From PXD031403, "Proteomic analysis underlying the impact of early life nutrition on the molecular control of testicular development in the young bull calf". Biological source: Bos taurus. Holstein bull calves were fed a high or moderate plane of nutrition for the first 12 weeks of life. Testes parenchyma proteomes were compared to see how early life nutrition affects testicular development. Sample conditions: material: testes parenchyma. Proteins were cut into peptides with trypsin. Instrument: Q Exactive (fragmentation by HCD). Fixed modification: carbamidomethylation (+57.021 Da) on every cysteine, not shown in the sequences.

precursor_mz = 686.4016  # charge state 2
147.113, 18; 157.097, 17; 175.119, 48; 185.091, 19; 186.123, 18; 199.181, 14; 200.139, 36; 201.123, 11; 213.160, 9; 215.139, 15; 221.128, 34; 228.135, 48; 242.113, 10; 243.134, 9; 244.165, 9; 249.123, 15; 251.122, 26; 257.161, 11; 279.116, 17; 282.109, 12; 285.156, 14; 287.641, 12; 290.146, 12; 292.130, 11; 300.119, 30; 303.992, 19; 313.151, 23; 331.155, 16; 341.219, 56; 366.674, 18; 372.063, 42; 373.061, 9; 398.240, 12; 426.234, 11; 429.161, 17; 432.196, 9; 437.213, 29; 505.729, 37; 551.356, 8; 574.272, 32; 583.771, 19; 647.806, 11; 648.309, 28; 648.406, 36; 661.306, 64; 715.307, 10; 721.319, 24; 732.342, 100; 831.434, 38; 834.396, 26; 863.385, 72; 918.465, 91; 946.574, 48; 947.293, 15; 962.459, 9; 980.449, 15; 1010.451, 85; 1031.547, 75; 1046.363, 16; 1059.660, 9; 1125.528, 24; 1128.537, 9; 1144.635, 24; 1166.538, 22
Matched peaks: 147.113 y1, 551.356 y5, 648.406 y6, 946.574 y10, 1059.660 y11, 242.113 b3, 313.151 b4, 426.234 b5, 285.156 a4, 398.240 a5
Shortlist:
* SGPAIGGALPPPPIK	90%
Calculated mass: 1370.7922 Da
Mass error: -2.6 ppm
Share of listed intensity explained: 11%
Taxon: Bos taurus
Precursor neutral mass: 1370.789 Da
Order not fixed by the main ion series: S1-P3, G6-L9, P11-I14